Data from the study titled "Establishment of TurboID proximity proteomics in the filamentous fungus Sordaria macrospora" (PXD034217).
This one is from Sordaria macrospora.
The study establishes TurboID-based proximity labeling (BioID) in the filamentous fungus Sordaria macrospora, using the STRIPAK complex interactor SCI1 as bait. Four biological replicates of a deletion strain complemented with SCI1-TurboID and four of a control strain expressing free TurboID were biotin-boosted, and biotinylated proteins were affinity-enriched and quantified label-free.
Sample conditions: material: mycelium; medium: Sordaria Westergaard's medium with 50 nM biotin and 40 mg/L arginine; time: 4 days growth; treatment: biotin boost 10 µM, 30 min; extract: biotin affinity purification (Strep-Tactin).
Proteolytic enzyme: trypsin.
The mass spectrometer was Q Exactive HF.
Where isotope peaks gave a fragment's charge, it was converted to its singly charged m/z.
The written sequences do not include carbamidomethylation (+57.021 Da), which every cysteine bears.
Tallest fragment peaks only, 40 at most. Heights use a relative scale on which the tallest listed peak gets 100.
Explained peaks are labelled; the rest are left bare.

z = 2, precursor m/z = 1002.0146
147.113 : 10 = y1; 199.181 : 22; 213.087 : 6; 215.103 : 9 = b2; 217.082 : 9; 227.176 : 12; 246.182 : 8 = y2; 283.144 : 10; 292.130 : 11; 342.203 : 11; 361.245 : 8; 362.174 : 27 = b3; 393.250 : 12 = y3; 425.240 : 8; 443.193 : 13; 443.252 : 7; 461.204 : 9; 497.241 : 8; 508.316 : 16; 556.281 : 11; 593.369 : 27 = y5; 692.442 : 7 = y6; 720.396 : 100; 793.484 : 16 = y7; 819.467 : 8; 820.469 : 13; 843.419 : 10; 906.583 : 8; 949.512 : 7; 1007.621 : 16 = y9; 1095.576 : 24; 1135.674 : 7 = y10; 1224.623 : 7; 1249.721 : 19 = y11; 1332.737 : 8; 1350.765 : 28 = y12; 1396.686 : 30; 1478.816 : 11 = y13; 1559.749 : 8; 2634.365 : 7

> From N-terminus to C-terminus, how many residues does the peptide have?
Number of residues: 17.

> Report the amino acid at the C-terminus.
K, lysine.

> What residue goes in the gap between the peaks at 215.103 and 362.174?
The spacing of 147.071 matches phenylalanine (F), whose residue mass is 147.068.

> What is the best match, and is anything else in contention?
VDFYQTNQTLTVSLFVK (prob. 0.90)

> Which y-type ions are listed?
y1, y2, y3, y5, y6, y7, y9, y10, y11, y12 and y13.